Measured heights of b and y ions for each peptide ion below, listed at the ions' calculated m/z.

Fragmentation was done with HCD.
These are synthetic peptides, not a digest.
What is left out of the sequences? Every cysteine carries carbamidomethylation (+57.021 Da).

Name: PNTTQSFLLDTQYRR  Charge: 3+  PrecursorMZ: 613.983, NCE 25
[175.119, 1] y1
[212.103, 29] b2
[313.151, 10] b3
[362.198, 16] y5++
[414.198, 2] b4
[419.712, 1] y6++
[476.254, 3] y7++
[532.796, 2] y8++
[542.257, 1] b5
[606.330, 8] y9++
[649.846, 23] y10++
[713.875, 28] y11++
[723.390, 4] y5
[764.399, 45] y12++
[814.923, 100] y13++
[833.415, 1] b14++
[838.417, 1] y6
[871.945, 86] y14++
[1117.552, 3] b10

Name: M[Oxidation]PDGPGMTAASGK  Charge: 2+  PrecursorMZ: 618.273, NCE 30
[147.113, 16] y1
[204.134, 35] y2
[245.095, 42] b2
[291.166, 49] y3
[360.122, 16] b3
[362.203, 28] y4
[410.205, 9] y9++
[417.144, 17] b4
[433.241, 24] y5
[534.288, 56] y6
[544.756, 48] y12++
[665.329, 17] y7
[722.350, 20] y8
[819.403, 65] y9
[876.424, 100] y10
[991.451, 59] y11
[1088.504, 19] y12

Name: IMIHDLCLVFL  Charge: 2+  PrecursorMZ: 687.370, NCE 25
[132.102, 3] y1
[245.132, 1] b2
[279.170, 86] y2
[378.239, 2] y3
[442.212, 9] b7++
[495.275, 1] b4
[498.754, 17] b8++
[548.288, 12] b9++
[610.302, 3] b5
[621.822, 3] b10++
[651.353, 1] y5
[723.386, 5] b6
[883.416, 21] b7
[996.501, 52] b8
[1095.569, 100] b9
[1242.637, 6] b10

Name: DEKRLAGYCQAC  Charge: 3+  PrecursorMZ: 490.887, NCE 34
[179.048, 100] y1
[245.077, 3] b2
[250.086, 14] y2
[265.140, 1] b4++
[357.201, 1] b6++
[378.144, 1] y3
[385.711, 1] b7++
[467.243, 7] b8++
[529.273, 1] b4
[547.258, 8] b9++
[611.288, 5] b10++
[642.357, 1] b5
[646.806, 1] b11++
[713.394, 2] b6
[770.416, 1] b7
[933.479, 3] b8
[1093.510, 1] b9

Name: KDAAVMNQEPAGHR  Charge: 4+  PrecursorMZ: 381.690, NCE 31
[156.593, 1] y2++
[175.119, 21] y1
[185.103, 2] y3++
[220.622, 1] y4++
[244.129, 20] b2
[269.148, 23] y5++
[312.178, 8] y2
[315.166, 13] b3
[369.199, 22] y3
[380.186, 3] y10+++
[386.203, 31] b4
[440.236, 27] y4
[454.720, 2] y8++
[485.272, 42] b5
[537.289, 100] y5
[616.312, 5] b6
[666.332, 14] y6
[794.390, 3] y7
[908.433, 1] y8

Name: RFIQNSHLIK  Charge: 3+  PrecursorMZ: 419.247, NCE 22
[147.113, 38] y1
[209.134, 1] b3++
[255.674, 7] y4++
[260.197, 13] y2
[273.163, 12] b4++
[299.190, 11] y5++
[304.177, 12] b2
[330.185, 5] b5++
[356.211, 6] y6++
[373.281, 15] y3
[373.701, 7] b6++
[417.261, 49] b3
[420.240, 6] y7++
[442.230, 65] b7++
[476.782, 2] y8++
[498.772, 100] b8++
[510.340, 23] y4
[545.319, 27] b4
[550.317, 1] y9++
[555.314, 55] b9++
[597.372, 23] y5
[659.362, 14] b5
[711.415, 33] y6
[746.394, 10] b6
[839.473, 4] y7
[883.453, 4] b7

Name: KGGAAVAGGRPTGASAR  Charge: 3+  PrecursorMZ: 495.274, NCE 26
[175.119, 2] y1
[186.124, 4] b2
[314.182, 2] b4
[330.177, 8] y7++
[385.219, 2] b5
[413.238, 6] b10++
[465.249, 9] y10++
[484.288, 4] b6
[500.768, 17] y11++
[550.302, 12] y12++
[585.821, 15] y13++
[649.850, 21] y15++
[655.352, 6] b16++
[659.347, 8] y7
[678.361, 100] y16++

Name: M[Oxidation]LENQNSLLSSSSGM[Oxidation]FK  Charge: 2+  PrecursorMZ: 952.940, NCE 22
[147.113, 6] y1
[261.127, 27] b2
[294.181, 11] y2
[390.169, 29] b3
[441.217, 3] y3
[498.238, 12] y4
[504.212, 14] b4
[585.270, 14] y5
[632.271, 21] b5
[672.302, 20] y6
[746.314, 15] b6
[758.359, 5] y14++
[759.334, 35] y7
[822.880, 14] y15++
[833.346, 11] b7
[846.366, 100] y8
[879.422, 3] y16++
[946.430, 19] b8
[959.450, 58] y9
[1059.514, 28] b9
[1072.534, 20] y10
[1146.546, 8] b10
[1159.566, 25] y11
[1233.578, 3] b11
[1273.609, 29] y12
[1320.610, 3] b12
[1401.668, 13] y13
[1464.663, 1] b14
[1515.711, 25] y14
[1611.699, 2] b15
[1644.753, 11] y15
[1758.767, 3] b16

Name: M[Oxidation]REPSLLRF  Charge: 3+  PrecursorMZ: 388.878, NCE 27
[166.086, 3] y1
[217.097, 5] b3++
[218.139, 3] y3++
[265.623, 5] b4++
[274.681, 5] y4++
[304.144, 3] b2
[309.139, 4] b5++
[322.187, 15] y2
[366.724, 5] y6++
[433.186, 45] b3
[435.271, 100] y3
[509.296, 5] y8++
[530.239, 2] b4
[548.355, 66] y4
[617.271, 30] b5
[635.388, 29] y5
[730.355, 3] b6
[732.440, 4] y6